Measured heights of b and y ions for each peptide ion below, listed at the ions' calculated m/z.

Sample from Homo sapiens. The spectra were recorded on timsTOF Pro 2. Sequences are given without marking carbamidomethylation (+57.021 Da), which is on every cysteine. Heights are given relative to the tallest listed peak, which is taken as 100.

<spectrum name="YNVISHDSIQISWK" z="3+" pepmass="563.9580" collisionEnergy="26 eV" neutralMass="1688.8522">
<peaks>
  <ion mz="278.114" intensity="71" ann="b2"/>
  <ion mz="377.182" intensity="24" ann="b3"/>
  <ion mz="415.196" intensity="84" ann="b7++"/>
  <ion mz="420.224" intensity="27" ann="y3"/>
  <ion mz="533.308" intensity="39" ann="y4"/>
  <ion mz="557.288" intensity="100" ann="y9++"/>
  <ion mz="600.804" intensity="54" ann="y10++"/>
  <ion mz="657.346" intensity="84" ann="y11++"/>
  <ion mz="661.367" intensity="41" ann="y5"/>
  <ion mz="706.880" intensity="72" ann="y12++"/>
  <ion mz="763.902" intensity="49" ann="y13++"/>
  <ion mz="774.451" intensity="12" ann="y6"/>
  <ion mz="861.483" intensity="58" ann="y7"/>
  <ion mz="916.416" intensity="28" ann="b8"/>
  <ion mz="976.510" intensity="22" ann="y8"/>
  <ion mz="1029.500" intensity="53" ann="b9"/>
  <ion mz="1157.559" intensity="53" ann="b10"/>
  <ion mz="1200.601" intensity="45" ann="y10"/>
</peaks>
</spectrum>

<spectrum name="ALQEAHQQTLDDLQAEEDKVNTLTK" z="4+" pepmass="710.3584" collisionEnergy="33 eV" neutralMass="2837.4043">
<peaks>
  <ion mz="524.288" intensity="100" ann="y9++"/>
  <ion mz="576.335" intensity="22" ann="y5"/>
  <ion mz="618.304" intensity="33" ann="b11++"/>
  <ion mz="624.328" intensity="48" ann="y11++"/>
  <ion mz="688.357" intensity="35" ann="y12++"/>
  <ion mz="802.412" intensity="58" ann="y14++"/>
  <ion mz="859.926" intensity="35" ann="y15++"/>
  <ion mz="918.525" intensity="34" ann="y8"/>
  <ion mz="966.992" intensity="29" ann="y17++"/>
  <ion mz="1031.021" intensity="30" ann="y18++"/>
  <ion mz="1176.611" intensity="20" ann="y10"/>
  <ion mz="1247.648" intensity="30" ann="y11"/>
  <ion mz="1603.817" intensity="18" ann="y14"/>
</peaks>
</spectrum>

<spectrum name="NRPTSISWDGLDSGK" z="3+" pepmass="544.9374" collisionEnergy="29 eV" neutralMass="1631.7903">
<peaks>
  <ion mz="519.277" intensity="56" ann="y5"/>
  <ion mz="556.284" intensity="89" ann="b5"/>
  <ion mz="576.299" intensity="75" ann="y6"/>
  <ion mz="669.368" intensity="53" ann="b6"/>
  <ion mz="691.326" intensity="100" ann="y7"/>
  <ion mz="756.400" intensity="91" ann="b7"/>
  <ion mz="877.405" intensity="79" ann="y8"/>
  <ion mz="964.437" intensity="67" ann="y9"/>
</peaks>
</spectrum>

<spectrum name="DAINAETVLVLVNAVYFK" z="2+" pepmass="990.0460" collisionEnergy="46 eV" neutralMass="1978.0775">
<peaks>
  <ion mz="300.155" intensity="100" ann="b3"/>
  <ion mz="614.278" intensity="61" ann="b6"/>
  <ion mz="627.350" intensity="69" ann="y5"/>
  <ion mz="840.461" intensity="52" ann="y7"/>
  <ion mz="953.545" intensity="75" ann="y8"/>
  <ion mz="1052.614" intensity="77" ann="y9"/>
</peaks>
</spectrum>

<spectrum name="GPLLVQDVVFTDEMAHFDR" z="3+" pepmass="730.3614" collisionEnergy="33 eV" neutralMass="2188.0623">
<peaks>
  <ion mz="268.166" intensity="24" ann="b3"/>
  <ion mz="381.250" intensity="38" ann="b4"/>
  <ion mz="480.318" intensity="49" ann="b5"/>
  <ion mz="645.310" intensity="37" ann="y5"/>
  <ion mz="684.306" intensity="37" ann="y11++"/>
  <ion mz="723.404" intensity="25" ann="b7"/>
  <ion mz="733.840" intensity="37" ann="y12++"/>
  <ion mz="791.354" intensity="26" ann="y13++"/>
  <ion mz="855.383" intensity="51" ann="y14++"/>
  <ion mz="904.917" intensity="55" ann="y15++"/>
  <ion mz="921.540" intensity="27" ann="b9"/>
  <ion mz="961.459" intensity="100" ann="y16++"/>
  <ion mz="1020.420" intensity="32" ann="y8"/>
  <ion mz="1121.468" intensity="24" ann="y9"/>
  <ion mz="1268.536" intensity="31" ann="y10"/>
  <ion mz="1367.605" intensity="21" ann="y11"/>
</peaks>
</spectrum>